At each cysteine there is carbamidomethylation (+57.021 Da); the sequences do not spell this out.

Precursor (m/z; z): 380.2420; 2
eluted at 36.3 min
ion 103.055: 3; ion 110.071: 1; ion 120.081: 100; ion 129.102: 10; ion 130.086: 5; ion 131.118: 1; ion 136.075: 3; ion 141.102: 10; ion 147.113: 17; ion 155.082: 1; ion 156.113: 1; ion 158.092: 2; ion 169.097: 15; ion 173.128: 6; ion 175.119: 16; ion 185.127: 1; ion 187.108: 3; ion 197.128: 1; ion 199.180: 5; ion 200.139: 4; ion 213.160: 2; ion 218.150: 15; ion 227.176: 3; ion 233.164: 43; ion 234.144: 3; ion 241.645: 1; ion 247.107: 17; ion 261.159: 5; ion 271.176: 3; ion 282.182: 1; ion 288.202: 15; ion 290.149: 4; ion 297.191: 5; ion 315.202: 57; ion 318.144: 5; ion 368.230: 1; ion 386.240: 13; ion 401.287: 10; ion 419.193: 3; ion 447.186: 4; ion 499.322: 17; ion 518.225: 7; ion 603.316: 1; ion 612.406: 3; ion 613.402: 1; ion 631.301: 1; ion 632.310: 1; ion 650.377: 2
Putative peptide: FILAPAK
Confidence in the match: very high, 99%
Could also be: none
PTMs: none
Calculated mass: 758.4691 Da
Backbone bonds with an ion: 6 of 6
Protein match: Prolyl 4-hydroxylase subunit alpha-1 (P4HA1, P13674)
Protein positions: 321-327
Taxon: Homo sapiens
Order taken from the database: none
What each peak is:
immonium F	120.08
y1-H2O	129.10
y1-NH3	130.09
int. AP-CO	141.10
y1	147.11
int. AP	169.10
int. LA	185.13
int. IL-CO	199.18
y2-H2O	200.14
y2	218.15
int. IL	227.18
a2	233.16
b2	261.16
int. LAP	282.18
y3-H2O	297.19
y3	315.20
y4-H2O	368.23
y4	386.24
y5	499.32
y6	612.41

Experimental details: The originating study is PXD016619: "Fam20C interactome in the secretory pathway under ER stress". Sample: Homo sapiens. The study asks how the secretory pathway kinase Fam20C acts during ER stress. HepG2 cells expressing FLAG-tagged Fam20C were treated with DMSO or thapsigargin, and Fam20C-interacting proteins were immunoprecipitated and identified by LC-MS/MS. PDI immunoprecipitates were also analysed to map phosphorylation sites. Conditions of this sample: strain: HepG2; material: cells; genotype: FLAG-tagged Fam20C overexpression; extract: anti-FLAG immunoprecipitation, in-gel digest. The enzyme used for digestion was trypsin. For these measurements the instrument was Q Exactive and fragmentation was done by HCD.